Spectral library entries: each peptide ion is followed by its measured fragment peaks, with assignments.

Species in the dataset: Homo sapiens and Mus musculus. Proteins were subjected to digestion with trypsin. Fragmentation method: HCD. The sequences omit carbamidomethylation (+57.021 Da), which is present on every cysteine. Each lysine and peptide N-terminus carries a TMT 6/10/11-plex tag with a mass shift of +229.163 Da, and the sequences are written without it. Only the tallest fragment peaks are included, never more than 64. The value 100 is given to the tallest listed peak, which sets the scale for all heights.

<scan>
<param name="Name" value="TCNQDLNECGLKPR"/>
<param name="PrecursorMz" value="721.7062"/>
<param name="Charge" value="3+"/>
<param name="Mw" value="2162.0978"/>
<x>173.1494 175.1179 176.1583 188.1587 230.1446 230.1693 244.0914 248.1802 255.1438 272.1707 289.2074 303.1478 303.2213 315.2587 331.2170 376.2740 416.1792 433.2950 462.2556 463.2478 473.3201 480.2863 491.2468 528.3666 575.3384 577.2948 601.8334 605.2896 612.4003 622.3228 629.4301 646.3409 657.4161 658.3724 688.4016 689.8698 690.3591 691.3755 704.3768 712.8948 713.3775 716.0234 716.3676 733.3476 782.5005 799.5276 831.3422 848.3756 908.4481 916.9530 959.5548 961.4628 967.4700 967.9846 994.9902 1002.9844 1003.4932 1075.4790 1088.5900 1202.6460 1204.5465 1284.6827 1287.6460 1940.1390</x>
<int>7 14 8 6 6 100 7 6 9 27 6 6 9 6 21 15 5 18 13 6 9 17 17 9 11 7 11 11 7 6 5 7 8 28 9 20 50 7 8 7 6 7 7 7 8 7 7 58 7 8 12 11 10 5 9 18 30 6 11 15 7 8 11 5</int>
<annotation>"" "y1" "" "" "" "intact tag" "internal QD" "" "y2-NH3" "y2" "" "" "a1" "" "b1" "" "" "" "" "a2" "" "y6^2" "b2" "internal GLK" "" "a3" "y8^2" "b3" "y3-NH3" "" "y3" "" "" "y9^2" "internal CGLK" "" "" "" "" "" "" "precursor-NH3^3" "" "b4" "y5-NH3" "y5" "b5-NH3" "b5" "y13-NH3^2" "y13^2" "y6" "b6" "" "" "b13^2" "" "" "" "y7" "y8" "b8" "" "" ""</annotation>
</scan>
Assignment confidence: almost certain

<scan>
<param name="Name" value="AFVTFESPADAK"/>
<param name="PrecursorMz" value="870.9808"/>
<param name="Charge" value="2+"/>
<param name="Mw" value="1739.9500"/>
<x>110.0708 120.0805 122.3542 155.1538 175.1203 176.1590 178.2995 186.1521 188.1584 230.1698 248.1804 249.1233 273.2120 301.2077 330.1838 345.1467 345.1968 353.7476 371.1564 376.2760 377.2883 393.2314 400.2780 410.2905 420.2803 421.2768 447.3136 448.2773 459.3137 478.8198 484.2651 501.3223 519.3474 547.3463 561.3570 562.3508 572.3996 580.3187 604.3716 630.3835 643.4355 648.3948 693.4038 706.4890 730.4315 767.4706 795.4655 817.4659 861.9666 887.5113 896.5028 924.5057 946.5160 969.5452 1011.5367 1093.5826 1194.6226 1294.6559 1440.7566 1582.8313 1583.8464 1586.8409 1648.9741</x>
<int>9 3 2 2 3 5 3 6 6 100 28 4 22 47 3 3 5 5 4 41 4 7 7 10 14 4 64 57 4 20 3 8 12 37 4 12 4 6 4 6 4 27 3 4 31 10 12 22 6 5 6 28 9 4 15 9 17 14 6 6 9 10 5</int>
<annotation>"" "imm F" "" "" "" "" "" "" "" "intact tag" "" "internal TF" "a1" "b1" "" "" "" "" "internal SPAD" "y1" "" "" "" "" "a2" "" "y2" "b2" "" "" "" "" "a3" "b3" "" "" "" "" "" "b4-H2O" "" "b4" "" "" "y5" "a5" "b5" "y6" "" "" "" "b6" "y7" "" "b7" "y8" "y9" "b10" "y11" "" "" "" ""</annotation>
</scan>
Assignment confidence: almost certain